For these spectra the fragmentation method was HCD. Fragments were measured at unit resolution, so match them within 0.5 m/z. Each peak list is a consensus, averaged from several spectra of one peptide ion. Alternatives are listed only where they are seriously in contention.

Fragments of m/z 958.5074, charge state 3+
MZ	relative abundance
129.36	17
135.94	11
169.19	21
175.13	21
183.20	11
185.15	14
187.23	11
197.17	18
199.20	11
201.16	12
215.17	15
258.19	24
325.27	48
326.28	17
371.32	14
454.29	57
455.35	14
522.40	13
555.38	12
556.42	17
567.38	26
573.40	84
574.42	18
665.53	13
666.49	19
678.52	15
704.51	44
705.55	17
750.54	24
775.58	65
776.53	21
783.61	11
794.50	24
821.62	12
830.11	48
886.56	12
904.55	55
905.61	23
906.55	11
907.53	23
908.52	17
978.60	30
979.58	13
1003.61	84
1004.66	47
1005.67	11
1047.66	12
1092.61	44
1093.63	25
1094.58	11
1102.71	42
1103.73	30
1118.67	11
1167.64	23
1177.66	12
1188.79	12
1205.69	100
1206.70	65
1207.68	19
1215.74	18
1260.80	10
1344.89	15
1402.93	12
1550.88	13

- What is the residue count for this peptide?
  It has 26 residues.

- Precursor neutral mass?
  Subtract 1.00728 from the m/z and multiply the result by 3: 2872.500 Da.

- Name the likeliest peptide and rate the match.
  DAELVHELANIPVQELVVEAMPSLTR
Confidence in the match: 0.99
Other candidates: -

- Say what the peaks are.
  - 169.19: b2-18
- 175.13: y1
- 187.23: b2
- 215.17: b4^2
- 258.19: y2-18
- 371.32: y3-18
- 454.29: b8^2
- 555.38: y5-18
- 556.42: y5-17
- 573.40: y5
- 574.42: y5 iso1
- 665.53: b6
- 704.51: y6
- 705.55: y6 iso1
- 775.58: y7
- 776.53: y7 iso1
- 794.50: b7
- 830.11: b15^2
- 886.56: b16^2 or y8-18
- 904.55: y8
- 905.61: y8 iso1
- 907.53: b8
- 978.60: b9
- 979.58: b9 iso1
- 1003.61: y9
- 1004.66: y9 iso1
- 1092.61: b10
- 1093.63: b10 iso1
- 1102.71: y10
- 1103.73: y10 iso1
- 1177.66: a11
- 1205.69: b11
- 1206.70: b11 iso1
- 1215.74: y11
- 1344.89: y12